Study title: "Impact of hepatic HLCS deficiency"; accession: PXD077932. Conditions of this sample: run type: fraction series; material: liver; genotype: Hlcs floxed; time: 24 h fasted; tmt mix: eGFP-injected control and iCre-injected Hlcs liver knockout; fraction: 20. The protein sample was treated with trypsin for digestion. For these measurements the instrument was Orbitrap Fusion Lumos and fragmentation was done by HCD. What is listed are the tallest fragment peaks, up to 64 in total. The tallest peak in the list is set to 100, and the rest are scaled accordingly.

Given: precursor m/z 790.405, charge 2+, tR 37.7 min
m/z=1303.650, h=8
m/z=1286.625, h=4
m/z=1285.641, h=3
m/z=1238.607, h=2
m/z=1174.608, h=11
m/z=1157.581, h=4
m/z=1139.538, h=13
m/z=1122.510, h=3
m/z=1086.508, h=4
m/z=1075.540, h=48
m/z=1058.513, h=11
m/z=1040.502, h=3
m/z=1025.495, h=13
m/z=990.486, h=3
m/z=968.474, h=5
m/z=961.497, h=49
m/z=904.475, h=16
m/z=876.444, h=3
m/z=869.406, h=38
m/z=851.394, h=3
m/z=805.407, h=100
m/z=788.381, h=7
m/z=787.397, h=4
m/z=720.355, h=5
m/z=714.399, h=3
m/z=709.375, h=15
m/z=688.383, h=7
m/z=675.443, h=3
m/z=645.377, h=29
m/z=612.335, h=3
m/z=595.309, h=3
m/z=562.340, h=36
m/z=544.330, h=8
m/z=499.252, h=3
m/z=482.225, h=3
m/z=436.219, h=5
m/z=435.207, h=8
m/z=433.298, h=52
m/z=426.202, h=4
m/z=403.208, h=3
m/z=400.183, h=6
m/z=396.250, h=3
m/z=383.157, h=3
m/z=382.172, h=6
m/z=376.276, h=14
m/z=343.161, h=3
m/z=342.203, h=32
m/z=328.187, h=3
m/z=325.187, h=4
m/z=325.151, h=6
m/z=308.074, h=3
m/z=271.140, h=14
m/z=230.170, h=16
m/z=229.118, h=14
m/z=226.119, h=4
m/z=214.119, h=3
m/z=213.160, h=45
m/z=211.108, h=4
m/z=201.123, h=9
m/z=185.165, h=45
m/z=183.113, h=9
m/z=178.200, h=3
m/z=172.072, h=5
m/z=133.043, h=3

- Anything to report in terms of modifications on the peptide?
  Yes, specifically carbamidomethylation on C8, oxidation on M9 and a TMT 6/10/11-plex tag on K12.

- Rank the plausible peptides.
  IVEVNGVC[+57.0215]M[+15.9949]EGK[+229.1629]
Estimated confidence: 0.99
Close rivals: none

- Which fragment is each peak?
  y1+ (376.276); y2+ (433.298); y3+ (562.340); y4+ (709.375); y5+ (869.406); y6+ (968.474); y7+ (1025.495); y8+ (1139.538); y9+ (1238.607); b2+ (213.160); b3+ (342.203); b6+ (612.335); y3-H2O+ (544.330); y4-CH4SO+ (645.377); y5-CH4SO+ (805.407); y5-H2O+ (851.394); y6-CH4SO+ (904.475); y7-CH4SO+ (961.497); y8-CH4SO+ (1075.540); y8-NH3+ (1122.510); y9-CH4SO+ (1174.608); y10-CH4SO+ (1303.650); b6-NH3+ (595.309); a2+ (185.165); int(NG) (172.072); int(VE-CO) (201.123); int(VE-H2O) (211.108); int(VN) (214.119); int(VE) (229.118); int(VNG) (271.140); int(C[+57.0215]M[+15.9949]) (308.074); int(EVN-H2O) (325.151); int(VEV) (328.187); int(EVN) (343.161); int(EVNG) (400.183); C(cam) immonium (133.043); cleaved tag (230.170)

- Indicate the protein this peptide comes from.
  Na(+)/H(+) exchange regulatory cofactor NHE-RF1 (Nherf1, P70441), residues 194 to 205.

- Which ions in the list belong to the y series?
  y1, y2, y3, y4, y5, y6, y7, y8 and y9.

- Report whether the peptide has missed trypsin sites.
  No site was missed.